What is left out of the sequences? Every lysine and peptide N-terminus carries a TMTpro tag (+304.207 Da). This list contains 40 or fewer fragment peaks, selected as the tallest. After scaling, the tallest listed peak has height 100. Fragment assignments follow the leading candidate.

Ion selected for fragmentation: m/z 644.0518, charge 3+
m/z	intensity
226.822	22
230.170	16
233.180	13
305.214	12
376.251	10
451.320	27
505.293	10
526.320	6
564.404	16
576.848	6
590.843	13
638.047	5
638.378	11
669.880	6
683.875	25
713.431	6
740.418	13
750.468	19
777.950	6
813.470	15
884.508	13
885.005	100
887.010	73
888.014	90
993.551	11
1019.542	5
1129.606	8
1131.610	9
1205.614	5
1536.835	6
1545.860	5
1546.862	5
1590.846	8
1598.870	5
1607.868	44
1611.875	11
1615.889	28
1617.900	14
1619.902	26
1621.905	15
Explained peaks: 451.320 is y1; 564.404 is y2; 750.468 is y4; 993.551 is y6; 713.431 is y7^2; 777.950 is y8^2; 376.251 is b1; 505.293 is b2; 526.320 is b4^2; 590.843 is b5^2; 683.875 is b7^2; 740.418 is b8^2; 638.047 is p-H2O^3; 638.378 is p-NH3^3; 305.214 is tag ion
Candidate: AEKNEGEIK
Chance of being right: 99%
Elemental formula: C66[13C]21H147N15[15N]6O26; Monoisotopic mass: 1929.1353 Da; Matched intensity: 26%; Cleavages seen: 7 of 8; Source protein: Transporter (Bd2546, Q6MK65); Protein positions: 224-232; Protein's organism: Bdellovibrio bacteriovorus; Order not fixed by the main ion series: G6-E7

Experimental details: Taxonomy: Bdellovibrio bacteriovorus HD100. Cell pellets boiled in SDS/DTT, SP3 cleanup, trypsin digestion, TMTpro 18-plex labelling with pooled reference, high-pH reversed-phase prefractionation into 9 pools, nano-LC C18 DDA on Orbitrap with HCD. Recorded for this sample: strain: HD100 and K-12 MG1655; material: cell pellet; genotype: wild type; medium: Ca/HEPES buffer. Protease used: trypsin. Spectrometer: Orbitrap Fusion Lumos.